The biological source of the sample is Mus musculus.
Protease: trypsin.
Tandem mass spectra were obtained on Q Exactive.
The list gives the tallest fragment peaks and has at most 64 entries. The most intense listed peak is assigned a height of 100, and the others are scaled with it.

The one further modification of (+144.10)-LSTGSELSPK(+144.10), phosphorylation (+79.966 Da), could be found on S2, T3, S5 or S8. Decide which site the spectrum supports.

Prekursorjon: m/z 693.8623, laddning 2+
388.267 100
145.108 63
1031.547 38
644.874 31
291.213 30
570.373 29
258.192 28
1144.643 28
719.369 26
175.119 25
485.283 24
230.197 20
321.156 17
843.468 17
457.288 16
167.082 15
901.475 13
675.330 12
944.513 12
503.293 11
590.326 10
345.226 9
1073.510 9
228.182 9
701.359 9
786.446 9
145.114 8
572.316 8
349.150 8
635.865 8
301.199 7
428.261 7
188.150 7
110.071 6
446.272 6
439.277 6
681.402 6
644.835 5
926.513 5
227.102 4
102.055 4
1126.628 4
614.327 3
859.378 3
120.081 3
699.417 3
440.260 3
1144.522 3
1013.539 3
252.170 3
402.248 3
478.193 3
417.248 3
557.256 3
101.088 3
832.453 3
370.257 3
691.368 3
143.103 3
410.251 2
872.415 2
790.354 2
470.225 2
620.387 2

The modified site is S8, giving (+144.10)-LSTGSELS(+79.97)PK(+144.10). b5 at 590.326, b6 at 719.369 and b7 at 832.453: consistent with S8, not with S5. S8 accounts for b4 at 503.293, b5 at 590.326 and b6 at 719.369, which T3 cannot do. For b4 at 503.293, b5 at 590.326 and b6 at 719.369, S8 gives a match and placement on S2 gives none.

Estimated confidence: 0.99
Interpreted peaks: {"immonium E": 102.06, "intact tag": 145.11, "a1": 230.20, "b1": 258.19, "y1": 291.21, "b2": 345.23, "y2-18": 370.26, "y2": 388.27, "b3-18": 428.26, "b3": 446.27, "y3-98": 457.29, "b4-18": 485.28, "b4": 503.29, "y4-98": 570.37, "b5-18": 572.32, "b5": 590.33, "p-98^2+": 644.87, "a6": 691.37, "y5-98": 699.42, "b6-18": 701.36, "b6": 719.37, "y6-98": 786.45, "b7": 832.45, "y7-98": 843.47, "b8-98": 901.48, "y8-98": 944.51, "y9-98": 1031.55}